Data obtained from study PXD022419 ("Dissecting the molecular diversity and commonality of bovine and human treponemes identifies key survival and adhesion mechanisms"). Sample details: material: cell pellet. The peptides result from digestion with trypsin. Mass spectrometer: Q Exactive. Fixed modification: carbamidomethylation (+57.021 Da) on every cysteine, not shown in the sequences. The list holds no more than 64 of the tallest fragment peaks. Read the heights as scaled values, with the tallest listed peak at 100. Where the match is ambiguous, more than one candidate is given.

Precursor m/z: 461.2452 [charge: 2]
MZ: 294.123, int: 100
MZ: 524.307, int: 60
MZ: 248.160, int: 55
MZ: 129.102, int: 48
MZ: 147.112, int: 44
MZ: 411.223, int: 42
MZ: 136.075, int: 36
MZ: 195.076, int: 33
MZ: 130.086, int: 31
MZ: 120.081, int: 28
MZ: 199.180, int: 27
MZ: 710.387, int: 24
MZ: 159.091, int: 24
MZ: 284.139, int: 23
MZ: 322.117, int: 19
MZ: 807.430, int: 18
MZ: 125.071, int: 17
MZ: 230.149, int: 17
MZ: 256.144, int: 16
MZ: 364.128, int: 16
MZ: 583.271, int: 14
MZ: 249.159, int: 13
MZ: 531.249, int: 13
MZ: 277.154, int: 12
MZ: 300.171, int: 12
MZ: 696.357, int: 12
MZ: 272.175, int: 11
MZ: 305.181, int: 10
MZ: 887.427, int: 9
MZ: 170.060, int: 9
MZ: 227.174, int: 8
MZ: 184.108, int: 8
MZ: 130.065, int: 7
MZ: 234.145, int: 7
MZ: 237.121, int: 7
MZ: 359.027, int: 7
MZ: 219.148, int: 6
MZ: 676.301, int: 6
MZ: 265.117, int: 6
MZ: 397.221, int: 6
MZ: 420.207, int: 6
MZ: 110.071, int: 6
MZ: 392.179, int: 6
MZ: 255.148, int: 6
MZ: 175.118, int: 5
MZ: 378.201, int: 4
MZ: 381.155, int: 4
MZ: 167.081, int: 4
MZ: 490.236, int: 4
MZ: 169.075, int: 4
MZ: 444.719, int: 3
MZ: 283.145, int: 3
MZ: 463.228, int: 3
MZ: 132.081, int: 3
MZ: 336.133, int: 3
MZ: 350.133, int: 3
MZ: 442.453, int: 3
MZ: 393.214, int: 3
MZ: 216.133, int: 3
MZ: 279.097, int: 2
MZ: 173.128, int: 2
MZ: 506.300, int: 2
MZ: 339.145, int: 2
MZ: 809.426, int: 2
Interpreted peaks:
y1-H2O 129.102
y1-NH3 130.086
imm. Y 136.075
y1 147.112
imm. W 159.091
a2 184.108
b2-NH3 195.076
y2-H2O 230.149
YT-CO internal 237.121
y2 248.160
LY-CO internal 249.159
PW-CO internal 256.144
YT internal 265.117
WL-CO internal 272.175
LY internal 277.154
PW internal 284.139
WL internal 300.171
LYT internal 378.201
b3-NH3 381.155
y3-H2O 393.214
PWL internal 397.221
y3 411.223
y4-H2O 506.300
y4 524.307
y5 710.387
y6 807.430
Putative peptide: NPWLYTK
Conf.: very strong
Alternatives: none found
Mods: none; Molecular formula: C45H64N10O11; Calculated mass: 920.4756 Da; Mass error: +0.3 ppm; Intensity explained: 59%; Bonds covered: 6 of 6; Protein: LysM domain-containing protein (HMPREF9195_00644, A0AA87TFU2); Stretches of unproven order: none